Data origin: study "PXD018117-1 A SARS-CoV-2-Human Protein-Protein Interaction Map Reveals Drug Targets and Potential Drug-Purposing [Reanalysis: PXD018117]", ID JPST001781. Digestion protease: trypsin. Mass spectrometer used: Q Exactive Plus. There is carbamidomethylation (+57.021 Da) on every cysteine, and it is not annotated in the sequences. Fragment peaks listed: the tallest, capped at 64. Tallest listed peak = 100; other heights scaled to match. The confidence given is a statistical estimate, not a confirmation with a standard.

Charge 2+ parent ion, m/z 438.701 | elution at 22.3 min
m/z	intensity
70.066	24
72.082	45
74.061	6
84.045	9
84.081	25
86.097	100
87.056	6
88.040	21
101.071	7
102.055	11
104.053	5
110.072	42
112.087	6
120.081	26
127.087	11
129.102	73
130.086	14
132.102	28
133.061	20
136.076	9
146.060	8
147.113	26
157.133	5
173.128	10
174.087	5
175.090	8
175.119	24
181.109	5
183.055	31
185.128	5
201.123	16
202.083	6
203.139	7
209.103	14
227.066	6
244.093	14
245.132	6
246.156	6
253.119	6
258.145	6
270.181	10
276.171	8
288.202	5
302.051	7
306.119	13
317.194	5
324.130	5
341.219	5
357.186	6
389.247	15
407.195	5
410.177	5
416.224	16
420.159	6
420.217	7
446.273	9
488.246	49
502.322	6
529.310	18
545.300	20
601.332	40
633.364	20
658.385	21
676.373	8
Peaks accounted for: y1 132.102; y2 203.139; y2-H2O 185.128; a1 74.061; Imm-E-H2O 84.045; Imm-L/I 86.097; Imm-D 88.040; Imm-E 102.055
Shortlist:
#1 TGEADEAAL	fairly high, 90%
Chemical formula: C35H57N9O17
Calculated monoisotopic mass: 875.3872 Da
Explained intensity: 18%
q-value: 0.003
Precursor neutral mass: 875.387 Da
Residues whose order the peaks leave open: T1-A7